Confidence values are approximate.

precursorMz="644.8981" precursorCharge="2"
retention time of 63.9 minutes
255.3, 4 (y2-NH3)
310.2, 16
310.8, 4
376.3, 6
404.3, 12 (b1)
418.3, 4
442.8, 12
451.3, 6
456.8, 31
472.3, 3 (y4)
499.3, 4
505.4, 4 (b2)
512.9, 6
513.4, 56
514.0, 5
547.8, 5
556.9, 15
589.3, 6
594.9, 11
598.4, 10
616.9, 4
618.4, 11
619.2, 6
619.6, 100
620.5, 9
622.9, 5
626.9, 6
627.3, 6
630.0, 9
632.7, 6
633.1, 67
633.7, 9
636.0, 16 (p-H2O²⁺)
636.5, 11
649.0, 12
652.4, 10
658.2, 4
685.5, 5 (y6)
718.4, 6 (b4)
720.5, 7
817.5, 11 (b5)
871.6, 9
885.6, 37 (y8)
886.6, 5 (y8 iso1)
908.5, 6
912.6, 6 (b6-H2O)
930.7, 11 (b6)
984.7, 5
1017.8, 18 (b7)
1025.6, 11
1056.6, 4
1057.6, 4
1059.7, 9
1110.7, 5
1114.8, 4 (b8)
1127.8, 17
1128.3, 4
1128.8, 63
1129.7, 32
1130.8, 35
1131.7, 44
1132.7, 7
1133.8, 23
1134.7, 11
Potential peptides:
1. (tmtpro)-VTVNVLSPR: fairly confident, 90%
Modifications: a TMTpro tag on the N-terminus
Error: -1.5 ppm
Bond coverage: 8 of 8
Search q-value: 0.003
Protein match: Intercellular adhesion molecule 1 (ICAM1, P05362)
Protein positions: 470-478
Protein's organism: Homo sapiens
Order not fixed by the main ion series: none

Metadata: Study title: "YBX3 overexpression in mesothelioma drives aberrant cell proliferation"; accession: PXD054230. The sample material stems from Homo sapiens. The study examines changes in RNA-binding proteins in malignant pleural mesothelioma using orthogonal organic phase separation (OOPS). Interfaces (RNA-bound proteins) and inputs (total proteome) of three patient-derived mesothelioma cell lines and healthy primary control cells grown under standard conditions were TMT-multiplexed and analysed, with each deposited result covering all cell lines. The protease used was trypsin. The instrument was Orbitrap Fusion Lumos, and the fragmentation method was CID. The fragment scans are low resolution (about ±0.5 m/z).